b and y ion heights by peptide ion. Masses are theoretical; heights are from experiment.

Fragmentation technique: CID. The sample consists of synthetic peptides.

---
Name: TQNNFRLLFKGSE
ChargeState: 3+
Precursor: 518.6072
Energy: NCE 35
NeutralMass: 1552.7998
m_z: [662.854,567.277,726.883,230.114,605.833,475.277,548.811,680.361,494.272,381.188,437.730,793.445,420.209,458.199,703.881,874.453,761.369,292.114,344.156,340.684,397.226,605.268,660.365,631.854,284.142,1134.605,235.092,987.537,148.060,949.547,1096.615]
h: [999,127,117,105,105,52,52,40,39,34,32,31,22,14,13,7,7,6,5,4,4,4,4,4,3,2,2,2,2,2,1]
ann: ["y11^2+","y5","y12^2+","b2","y10^2+","y8^2+","y9^2+","y6","b8^2+","b6^2+","b7^2+","y7","y4","b4","b12^2+","b7","b6","y3","b3","y6^2+","y7^2+","b5","b11^2+","b10^2+","y5^2+","b9","y2","b8","y1","y8","y9"]

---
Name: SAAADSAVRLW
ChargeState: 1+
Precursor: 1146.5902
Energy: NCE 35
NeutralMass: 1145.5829
m_z: [731.420,829.416,942.500,846.447,474.282,673.315,644.388,988.521,574.247,573.351,416.178,917.484,503.210,1059.558]
h: [999,241,107,28,20,20,19,17,17,12,12,11,8,7]
ann: ["y6","b9","b10","y7","y3","b8","y5","y9","b7","y4","b5","y8","b6","y10"]

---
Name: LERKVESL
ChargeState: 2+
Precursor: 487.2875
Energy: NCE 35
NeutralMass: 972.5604
m_z: [430.745,421.740,219.134,378.224,755.441,366.224,399.235,348.177,447.245,626.398,842.473,527.330,731.441,575.340,243.134,313.703,860.484,288.174]
h: [999,858,311,283,264,216,185,143,104,101,66,61,50,39,37,31,30,2]
ann: ["y7^2+","b7^2+","y2","b6^2+","b6","y6^2+","b3","y3","y4","b5","b7","b4","y6","y5","b2","b5^2+","y7","y5^2+"]

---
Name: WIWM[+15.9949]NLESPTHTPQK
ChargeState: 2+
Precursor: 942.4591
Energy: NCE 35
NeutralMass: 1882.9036
m_z: [792.877,895.463,808.431,1024.506,1512.694,372.224,1251.633,860.412,1137.590,473.272,989.455,1398.668,1411.646,1584.748,747.328,869.406,633.285,849.419,1076.487,486.250,610.331,1274.587,711.378,448.235,626.320,699.838,805.377,569.299,1609.747,1737.805,1173.540,300.171,275.171,706.327]
h: [999,664,486,347,323,279,210,180,166,159,155,116,113,86,81,67,62,56,47,45,43,42,39,36,35,26,23,21,18,16,10,9,6,5]
ann: ["y13^2+","y8","y7","y9","b12","y3","y11","b6","y10","y4","b7","y12","b11","y13","b5","b14^2+","b4","y14^2+","b8","b3","y5","b10","y6","y8^2+","y11^2+","y12^2+","b13^2+","y10^2+","b13","b14","b9","b2","y2","b11^2+"]

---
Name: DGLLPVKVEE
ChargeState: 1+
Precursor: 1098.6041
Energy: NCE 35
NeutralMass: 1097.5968
m_z: [700.388,822.508,951.551,983.577,504.266,813.472,595.345,723.440,926.556,399.224,496.277,603.335,376.171]
h: [999,680,669,563,198,131,91,84,31,22,22,19,8]
ann: ["y6","b8","b9","y9","y4","y7","b6","b7","y8","b4","b5","y5","y3"]

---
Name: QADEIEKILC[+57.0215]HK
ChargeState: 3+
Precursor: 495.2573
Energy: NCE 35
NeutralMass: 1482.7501
m_z: [642.834,520.785,520.800,444.173,444.202,669.330,557.257,557.286,464.243,464.258,678.353,399.736,585.321,670.370,335.689,279.147,798.465,200.103,147.113,284.172,686.299,814.394,407.701,315.130,222.605]
h: [999,621,621,549,549,534,517,517,468,468,428,377,277,232,167,144,65,52,48,44,35,31,25,20,7]
ann: ["y10^2+","b9^2+","y8^2+","b4","y3","b11^2+","b5","y4","b8^2+","y7^2+","y11^2+","y6^2+","y9^2+","y5","y5^2+","y4^2+","y6","b2","y1","y2","b6","b7","b7^2+","b3","y3^2+"]

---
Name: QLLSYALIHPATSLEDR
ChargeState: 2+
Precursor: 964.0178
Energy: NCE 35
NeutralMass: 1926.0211
m_z: [1025.501,888.442,1138.585,1039.594,1251.669,1322.706,843.446,902.535,789.451,786.904,791.389,720.352,1572.802,619.305,676.366,1485.770,743.388,1752.917,1637.890,290.146,626.338,355.234,513.254,1685.886,532.273,1207.683,419.188,569.796,1308.731,1508.847,605.329,520.300,442.266,1136.646,1395.763,819.448,604.345,698.385,444.725,1798.970]
h: [999,927,298,237,184,125,89,84,74,70,48,43,40,37,36,36,31,26,20,19,19,18,15,14,13,13,11,10,10,9,8,7,5,5,4,3,3,2,1,1]
ann: ["y9","y8","y10","b9","y11","y12","y15^2+","b8","b7","y14^2+","y7","y6","y14","y5","b6","y13","y13^2+","b16","b15","y2","y11^2+","b3","y9^2+","y15","y4","b11","y3","y10^2+","b12","b14","b5","b9^2+","b4","b10","b13","b15^2+","b11^2+","b13^2+","y8^2+","y16"]

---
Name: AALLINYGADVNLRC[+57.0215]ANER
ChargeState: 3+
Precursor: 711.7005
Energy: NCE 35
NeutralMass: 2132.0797
m_z: [882.926,826.384,687.831,939.468,769.362,369.250,482.334,256.166,659.320,759.440,623.802,566.288,596.377,516.754,1002.525,489.242,816.461,459.732,887.499,325.140,649.272,1101.594,858.448,403.190,979.991,1031.529,918.457,1328.721,915.470,245.124,805.373,1215.637,1032.500,1131.569]
h: [999,886,460,358,258,128,95,79,70,54,43,40,37,34,24,14,13,10,9,7,6,6,5,4,4,2,1,1,1,1,1,1,1,1]
ann: ["y15^2+","y14^2+","y12^2+","y16^2+","y13^2+","b4","b5","b3","y11^2+","b7","y10^2+","y9^2+","b6","y8^2+","b10","y4","b8","y7^2+","b9","y5^2+","y5","b11","b16^2+","y6^2+","b18^2+","y18^2+","y7","b13","b17^2+","y4^2+","y6","b12","y8","y9"]